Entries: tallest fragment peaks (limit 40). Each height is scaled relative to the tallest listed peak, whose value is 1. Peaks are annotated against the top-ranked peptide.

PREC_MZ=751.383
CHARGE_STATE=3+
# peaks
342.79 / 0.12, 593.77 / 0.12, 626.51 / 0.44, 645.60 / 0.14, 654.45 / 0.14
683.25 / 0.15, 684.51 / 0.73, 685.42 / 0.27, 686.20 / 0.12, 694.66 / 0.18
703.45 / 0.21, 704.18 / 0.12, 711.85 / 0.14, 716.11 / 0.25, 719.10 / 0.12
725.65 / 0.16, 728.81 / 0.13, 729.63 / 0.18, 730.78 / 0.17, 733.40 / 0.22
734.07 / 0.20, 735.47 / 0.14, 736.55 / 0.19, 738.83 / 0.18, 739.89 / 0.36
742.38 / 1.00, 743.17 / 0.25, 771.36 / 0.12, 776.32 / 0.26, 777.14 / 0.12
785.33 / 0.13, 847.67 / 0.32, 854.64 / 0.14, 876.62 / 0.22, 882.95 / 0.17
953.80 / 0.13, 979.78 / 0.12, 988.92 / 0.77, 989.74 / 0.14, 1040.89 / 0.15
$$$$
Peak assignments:
mz,ion
684.51,y6
342.79,y6^2
847.67,y7 +Y
988.92,y18^2
703.45,b13^2
785.33,b14^2 +Y
685.42,y6+i
Ranked matches:
  YLATTKPGVSSNWYPSDPLR 0.60

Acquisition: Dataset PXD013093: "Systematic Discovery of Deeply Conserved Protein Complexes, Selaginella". organism=Selaginella moellendorffii. Sample conditions: run type: fraction series; material: green tissue; extract: native protein extract, size exclusion chromatography; fraction: SEC fraction 04. The digesting enzyme was trypsin. Source instrument: Orbitrap Fusion Lumos. MS2 resolution: low (0.5 m/z tolerance).